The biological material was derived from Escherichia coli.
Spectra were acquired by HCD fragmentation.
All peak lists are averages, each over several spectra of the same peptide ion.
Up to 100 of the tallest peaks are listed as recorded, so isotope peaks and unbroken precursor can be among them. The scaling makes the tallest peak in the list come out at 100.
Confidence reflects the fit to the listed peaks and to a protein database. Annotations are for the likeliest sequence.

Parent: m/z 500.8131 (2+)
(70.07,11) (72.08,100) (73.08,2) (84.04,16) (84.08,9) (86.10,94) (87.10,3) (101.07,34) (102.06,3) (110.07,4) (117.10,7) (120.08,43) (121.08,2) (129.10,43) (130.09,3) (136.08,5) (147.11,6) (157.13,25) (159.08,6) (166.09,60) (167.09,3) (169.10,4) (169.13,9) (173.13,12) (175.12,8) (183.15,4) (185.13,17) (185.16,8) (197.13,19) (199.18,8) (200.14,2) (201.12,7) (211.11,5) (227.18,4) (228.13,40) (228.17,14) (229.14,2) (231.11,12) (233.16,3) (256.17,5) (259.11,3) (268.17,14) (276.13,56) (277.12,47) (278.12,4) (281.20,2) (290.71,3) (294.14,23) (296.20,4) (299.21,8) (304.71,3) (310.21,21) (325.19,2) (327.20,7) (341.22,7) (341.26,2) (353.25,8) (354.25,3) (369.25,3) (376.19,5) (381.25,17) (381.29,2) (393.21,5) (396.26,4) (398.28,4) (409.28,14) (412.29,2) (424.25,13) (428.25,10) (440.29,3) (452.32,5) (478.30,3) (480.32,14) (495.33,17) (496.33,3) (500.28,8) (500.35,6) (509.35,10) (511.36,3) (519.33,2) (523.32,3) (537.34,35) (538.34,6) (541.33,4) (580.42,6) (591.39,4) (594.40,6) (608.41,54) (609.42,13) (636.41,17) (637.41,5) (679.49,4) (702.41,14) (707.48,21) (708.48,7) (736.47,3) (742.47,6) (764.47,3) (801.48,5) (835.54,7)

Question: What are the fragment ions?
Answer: 166.09 [y1] | 294.14 [y2] | 393.21 [y3] | 228.17 [b2] | 299.21 [b3] | 396.26 [b4] | 495.33 [b5] | 608.41 [b6] | 304.71 [b6++] | 707.48 [b7] | 354.25 [b7++] | 835.54 [b8] | 276.13 [y2-H2O] | 277.12 [y2-NH3] | 376.19 [y3-NH3] | 281.20 [b3-H2O] | 478.30 [b5-NH3] | 591.39 [b6-NH3] | 296.20 [b6-NH3++] | 580.42 [a6] | 679.49 [a7] | 169.10 [internal AP] | 169.13 [internal PV-CO] | 197.13 [internal PV] | 200.14 [internal KA] | 228.13 [internal VQ] | 268.17 [internal APV] | 310.21 [internal PVI] | 341.22 [internal IVQ] | 381.25 [internal APVI] | 409.28 [internal PVIV] | 440.29 [internal VIVQ] | 537.34 [internal PVIVQ] | 70.07 [Imm-P] | 72.08 [Imm-V] | 84.04 [Imm-Q-NH3] | 84.08 [Imm-K-NH3] | 86.10 [Imm-L/I] | 101.07 [Imm-Q] | 120.08 [Imm-F] | 73.08 [Imm-V isotope] | 87.10 [Imm-L/I isotope] | 121.08 [Imm-F isotope] | 167.09 [y1 isotope] | 229.14 [internal VQ isotope] | 278.12 [y2-NH3 isotope] | 496.33 [b5 isotope] | 538.34 [internal PVIVQ isotope] | 609.42 [b6 isotope] | 708.48 [b7 isotope]

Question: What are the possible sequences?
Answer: {"VKAPVIVQF": "99%"}